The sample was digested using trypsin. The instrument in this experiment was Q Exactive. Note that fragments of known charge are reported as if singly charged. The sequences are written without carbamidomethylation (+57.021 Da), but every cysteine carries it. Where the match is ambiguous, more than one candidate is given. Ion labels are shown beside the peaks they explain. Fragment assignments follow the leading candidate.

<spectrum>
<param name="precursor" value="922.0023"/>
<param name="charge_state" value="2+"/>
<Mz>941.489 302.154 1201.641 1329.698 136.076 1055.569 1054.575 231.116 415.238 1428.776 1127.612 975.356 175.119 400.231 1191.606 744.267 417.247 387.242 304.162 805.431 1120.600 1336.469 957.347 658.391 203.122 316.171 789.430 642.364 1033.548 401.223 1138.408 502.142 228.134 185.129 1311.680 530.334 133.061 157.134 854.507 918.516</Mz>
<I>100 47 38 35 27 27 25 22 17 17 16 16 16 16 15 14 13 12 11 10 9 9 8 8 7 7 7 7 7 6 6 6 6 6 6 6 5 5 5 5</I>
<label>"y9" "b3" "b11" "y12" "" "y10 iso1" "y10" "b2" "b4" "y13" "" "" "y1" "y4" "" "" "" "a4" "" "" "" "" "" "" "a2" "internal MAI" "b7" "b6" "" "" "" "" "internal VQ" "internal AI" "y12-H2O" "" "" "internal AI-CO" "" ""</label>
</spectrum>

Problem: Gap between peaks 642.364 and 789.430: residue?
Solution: Measured gap 147.066 versus residue mass 147.068: a match to phenylalanine (F).

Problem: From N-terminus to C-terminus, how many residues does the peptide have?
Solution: It contains 17 residues.

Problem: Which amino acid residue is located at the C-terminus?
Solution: R, arginine.

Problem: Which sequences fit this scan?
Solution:
1. VMAIVQFLPMALEGPAR - 99%

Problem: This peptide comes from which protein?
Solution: Gim5A protein (Tb09.211.2730, Q38DN1), residues 18 to 34 (other genes whose proteins hold it: 1).

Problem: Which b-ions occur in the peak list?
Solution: b2, b3, b4, b6, b7 and b11.

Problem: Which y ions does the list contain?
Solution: y1, y4, y9, y10, y12 and y13.

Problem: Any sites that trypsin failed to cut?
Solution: It has none.